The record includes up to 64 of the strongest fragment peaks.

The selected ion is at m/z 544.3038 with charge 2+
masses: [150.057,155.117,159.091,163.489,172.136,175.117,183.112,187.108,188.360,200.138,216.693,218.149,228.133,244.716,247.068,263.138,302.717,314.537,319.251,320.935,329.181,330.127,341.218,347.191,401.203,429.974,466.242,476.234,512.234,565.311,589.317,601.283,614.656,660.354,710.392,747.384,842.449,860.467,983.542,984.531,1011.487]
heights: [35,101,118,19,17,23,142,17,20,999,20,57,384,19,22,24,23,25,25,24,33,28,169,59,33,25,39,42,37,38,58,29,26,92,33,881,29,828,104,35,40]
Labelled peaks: 200.14 is a2, 747.38 is y7, 860.47 is y8, 228.13 is b2, 341.22 is b3, 660.35 is y6, 347.19 is y3, 589.32 is y5, 218.15 is y2, 476.23 is y4, 329.18 is y3-H2O, 401.20 is internal SALE, 330.13 is internal EEA
Top hit: NLISALEEAK
Confidence: very strong, 99%
Other candidates: none in contention
Monoisotopic mass: 1086.5921 Da
Species: Homo sapiens
Neutral mass: 1086.593 Da
Termini: one end was not made by the enzyme
Order taken from the database: N1-L2, A9-K10

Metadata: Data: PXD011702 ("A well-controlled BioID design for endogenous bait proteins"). In terms of species, the sample is from Homo sapiens. The protein sample was treated with trypsin for digestion. Measurements were performed with Q Exactive as the instrument. The peak lists were processed by MaxQuant, which moves fragments of known charge to their 1+ m/z.